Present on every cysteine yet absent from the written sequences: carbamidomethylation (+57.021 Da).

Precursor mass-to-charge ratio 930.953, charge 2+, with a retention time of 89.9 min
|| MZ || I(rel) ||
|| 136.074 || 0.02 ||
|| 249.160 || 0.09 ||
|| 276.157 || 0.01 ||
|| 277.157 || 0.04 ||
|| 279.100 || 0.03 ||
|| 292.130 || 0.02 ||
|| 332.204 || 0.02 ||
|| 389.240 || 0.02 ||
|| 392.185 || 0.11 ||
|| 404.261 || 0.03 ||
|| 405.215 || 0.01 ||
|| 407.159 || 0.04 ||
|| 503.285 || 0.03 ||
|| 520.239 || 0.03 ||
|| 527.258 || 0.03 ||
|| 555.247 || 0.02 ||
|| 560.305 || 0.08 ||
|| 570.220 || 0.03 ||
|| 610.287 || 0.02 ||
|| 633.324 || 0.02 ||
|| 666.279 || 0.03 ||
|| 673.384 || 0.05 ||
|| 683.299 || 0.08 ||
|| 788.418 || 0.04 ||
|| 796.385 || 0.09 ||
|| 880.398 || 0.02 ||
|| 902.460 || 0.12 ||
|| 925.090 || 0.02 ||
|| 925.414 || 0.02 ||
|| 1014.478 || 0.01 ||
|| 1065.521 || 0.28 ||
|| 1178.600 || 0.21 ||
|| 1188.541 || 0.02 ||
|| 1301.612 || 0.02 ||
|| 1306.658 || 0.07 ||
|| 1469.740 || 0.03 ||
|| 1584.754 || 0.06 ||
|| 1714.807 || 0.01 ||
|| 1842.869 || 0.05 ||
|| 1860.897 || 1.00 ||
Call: IYDYQIYNDLGNIEK (99%)
Chemical formula: C85H125N19O28 | Calculated mass: 1859.8941 Da | Intensity explained: 92% | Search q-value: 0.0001 | Measured neutral mass: 1859.891 Da
Fragment assignments:
| m/z | ion |
|---|---|
| 276.157 | y2 |
| 389.240 | y3 |
| 503.285 | y4 |
| 560.305 | y5 |
| 673.384 | y6 |
| 788.418 | y7 |
| 902.460 | y8 |
| 1065.521 | y9 |
| 1178.600 | y10 |
| 1306.658 | y11 |
| 1469.740 | y12 |
| 1584.754 | y13 |
| 277.157 | b2 |
| 392.185 | b3 |
| 555.247 | b4 |
| 683.299 | b5 |
| 796.385 | b6 |
| 1188.541 | b9 |
| 1301.612 | b10 |
| 1714.807 | b14 |
| 666.279 | b5-NH3 |
| 249.160 | a2 |
| 1860.897 | precursor |
| 279.100 | internal YD |
| 292.130 | internal YQ |
| 405.215 | internal YQI |
| 407.159 | internal DYQ |
| 520.239 | internal DYQI |
| 570.220 | internal YDYQ |
| 136.074 | Y immonium |

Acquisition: The sample: organism: Physcomitrella patens. The peptides result from digestion with trypsin. MS instrument: TripleTOF 5600.